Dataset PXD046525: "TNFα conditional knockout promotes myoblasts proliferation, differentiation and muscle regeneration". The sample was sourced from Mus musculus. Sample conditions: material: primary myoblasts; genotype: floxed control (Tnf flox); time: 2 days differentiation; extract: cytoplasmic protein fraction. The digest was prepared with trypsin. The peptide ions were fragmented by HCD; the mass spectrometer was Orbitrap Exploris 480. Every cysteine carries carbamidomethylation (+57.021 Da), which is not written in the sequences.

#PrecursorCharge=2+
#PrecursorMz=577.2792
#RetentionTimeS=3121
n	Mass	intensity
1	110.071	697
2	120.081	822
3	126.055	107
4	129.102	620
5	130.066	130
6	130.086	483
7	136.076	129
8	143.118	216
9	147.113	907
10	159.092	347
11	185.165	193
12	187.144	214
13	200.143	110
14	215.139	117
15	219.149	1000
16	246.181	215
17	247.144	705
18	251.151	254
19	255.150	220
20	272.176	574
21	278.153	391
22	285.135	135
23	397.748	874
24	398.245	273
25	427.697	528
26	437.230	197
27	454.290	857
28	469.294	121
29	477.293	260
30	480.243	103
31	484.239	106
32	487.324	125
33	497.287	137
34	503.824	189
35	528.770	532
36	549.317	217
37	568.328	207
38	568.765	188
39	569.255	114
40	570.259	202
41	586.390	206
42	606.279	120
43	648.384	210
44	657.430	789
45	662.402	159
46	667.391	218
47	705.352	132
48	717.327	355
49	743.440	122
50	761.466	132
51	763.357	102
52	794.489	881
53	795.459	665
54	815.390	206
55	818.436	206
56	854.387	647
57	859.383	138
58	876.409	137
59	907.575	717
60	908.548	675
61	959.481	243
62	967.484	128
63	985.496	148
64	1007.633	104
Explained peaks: y1 147.113 | y2 278.153 | y4 570.259 | y5 717.327 | y6 854.387 | y6++ 427.697 | y7++ 484.239 | b3 437.230 | b6 876.409 | y1-H2O 129.102 | y1-NH3 130.086 | a2 272.176 | parent-NH3++ 568.765 | imm. H 110.071 | imm. F 120.081 | imm. Y 136.076 | imm. W 159.092
Putative IDs:
  WLHFYEMK | 0.99
PTMs: none
Elemental formula: C57H76N12O12S
Calculated mass: 1152.5426 Da
Share of listed intensity explained: 34%
Bonds covered: 6 of 7
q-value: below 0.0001
Precursor neutral mass: 1152.544 Da
Likely also present: FVLHAVQLVK (2+), giving y2 246.181 | b2 247.144 | y4 487.324 | b4 497.287 | b5 568.328 | y5 586.390 | y6 657.430 | b6 667.391 | y7 794.489 | y8 907.575